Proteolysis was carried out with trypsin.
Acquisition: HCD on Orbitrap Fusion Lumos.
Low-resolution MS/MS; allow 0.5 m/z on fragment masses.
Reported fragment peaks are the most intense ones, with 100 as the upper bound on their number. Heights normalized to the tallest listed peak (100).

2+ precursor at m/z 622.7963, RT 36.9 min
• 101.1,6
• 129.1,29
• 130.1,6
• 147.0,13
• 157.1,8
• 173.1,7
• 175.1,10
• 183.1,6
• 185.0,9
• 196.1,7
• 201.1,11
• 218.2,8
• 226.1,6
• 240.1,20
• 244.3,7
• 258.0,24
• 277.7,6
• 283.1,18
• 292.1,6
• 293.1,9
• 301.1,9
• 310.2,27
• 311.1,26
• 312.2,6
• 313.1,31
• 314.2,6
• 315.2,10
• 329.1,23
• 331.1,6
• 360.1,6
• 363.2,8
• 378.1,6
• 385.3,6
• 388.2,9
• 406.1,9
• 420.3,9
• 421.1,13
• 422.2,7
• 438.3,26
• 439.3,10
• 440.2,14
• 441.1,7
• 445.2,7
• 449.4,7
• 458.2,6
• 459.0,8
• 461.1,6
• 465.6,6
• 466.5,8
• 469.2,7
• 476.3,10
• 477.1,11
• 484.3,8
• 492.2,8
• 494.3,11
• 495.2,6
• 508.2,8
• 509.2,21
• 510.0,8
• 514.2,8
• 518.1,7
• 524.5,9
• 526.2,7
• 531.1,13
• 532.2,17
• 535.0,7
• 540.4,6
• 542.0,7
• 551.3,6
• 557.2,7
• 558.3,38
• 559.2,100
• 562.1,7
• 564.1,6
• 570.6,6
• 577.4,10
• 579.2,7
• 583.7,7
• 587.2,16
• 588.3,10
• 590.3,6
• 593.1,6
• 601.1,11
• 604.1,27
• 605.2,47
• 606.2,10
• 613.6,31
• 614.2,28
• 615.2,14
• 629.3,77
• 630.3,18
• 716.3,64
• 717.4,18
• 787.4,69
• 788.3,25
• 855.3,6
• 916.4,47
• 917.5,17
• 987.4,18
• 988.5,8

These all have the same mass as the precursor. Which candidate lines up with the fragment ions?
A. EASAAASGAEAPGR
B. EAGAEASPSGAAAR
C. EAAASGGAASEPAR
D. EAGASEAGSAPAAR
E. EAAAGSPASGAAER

B.

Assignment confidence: 99%
Fragment ions: 157.1: y1-18, 173.1: a2, 175.1: y1, 183.1: b2-18, 201.1: b2, 240.1: b3-18, 258.0: b3, 301.1: a4, 315.2: y7^2, 329.1: b4, 388.2: y4, 440.2: b5-18, 445.2: y5, 458.2: b5, 494.3: y11^2, 532.2: y6, 558.3: y13^2, 613.6: precursor-18^2, 629.3: y7, 630.3: y7+i, 716.3: y8, 717.4: y8+i, 787.4: y9, 788.3: y9+i, 916.4: y10, 917.5: y10+i, 987.4: y11, 988.5: y11+i